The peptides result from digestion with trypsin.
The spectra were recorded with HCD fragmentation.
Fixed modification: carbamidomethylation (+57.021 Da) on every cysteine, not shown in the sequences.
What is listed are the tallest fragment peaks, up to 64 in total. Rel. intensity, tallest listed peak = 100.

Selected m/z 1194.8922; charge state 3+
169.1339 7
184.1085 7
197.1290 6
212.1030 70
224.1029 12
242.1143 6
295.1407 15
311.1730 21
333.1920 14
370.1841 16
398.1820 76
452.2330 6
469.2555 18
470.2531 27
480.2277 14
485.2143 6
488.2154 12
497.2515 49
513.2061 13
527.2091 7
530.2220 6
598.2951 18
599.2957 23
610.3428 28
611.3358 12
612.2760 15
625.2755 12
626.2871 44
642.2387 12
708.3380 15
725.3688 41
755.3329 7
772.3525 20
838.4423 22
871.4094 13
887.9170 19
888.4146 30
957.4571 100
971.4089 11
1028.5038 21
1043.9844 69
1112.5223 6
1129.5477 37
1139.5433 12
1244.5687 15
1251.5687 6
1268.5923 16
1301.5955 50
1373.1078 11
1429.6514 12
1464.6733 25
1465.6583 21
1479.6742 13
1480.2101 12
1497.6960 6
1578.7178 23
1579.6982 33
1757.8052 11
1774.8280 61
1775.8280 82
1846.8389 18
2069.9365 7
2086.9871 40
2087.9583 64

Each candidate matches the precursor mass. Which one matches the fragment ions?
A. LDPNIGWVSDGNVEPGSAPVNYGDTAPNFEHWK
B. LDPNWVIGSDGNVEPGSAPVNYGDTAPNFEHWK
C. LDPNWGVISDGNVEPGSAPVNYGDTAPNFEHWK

Choose B, LDPNWVIGSDGNVEPGSAPVNYGDTAPNFEHWK. Counting the matched b and y ions gives 15 for A, 20 for B and 16 for C.

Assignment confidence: near certain, 99%
Interpreted peaks:
957.4571  y7
1775.8280  y15+i
398.1820  int. PNW
212.1030  int. PN
1043.9844  y19²⁺
1774.8280  y15
1301.5955  y11
497.2515  int. PNWV
626.2871  b5
725.3688  b6
2086.9871  y19
1129.5477  y9
888.4146  y15²⁺+i
470.2531  y3
1464.6733  y12
1578.7178  y13
599.2957  y4
838.4423  b7
1028.5038  y8
311.1730  int. PVN
887.9170  y15²⁺
1268.5923  b12
1244.5687  y10
708.3380  b6-NH3
333.1920  y2
1479.6742  b14-NH3
224.1029  int. PGS-H2O
625.2755  int. PNFEH
488.2154  int. PNFE
1429.6514  y27²⁺
1373.1078  y26²⁺
1757.8052  y15-NH3
169.1339  int. PV-CO
2069.9365  y19-NH3
184.1085  int. PN-CO
197.1290  int. PV
1251.5687  b12-NH3
242.1143  int. PGS
1112.5223  y9-NH3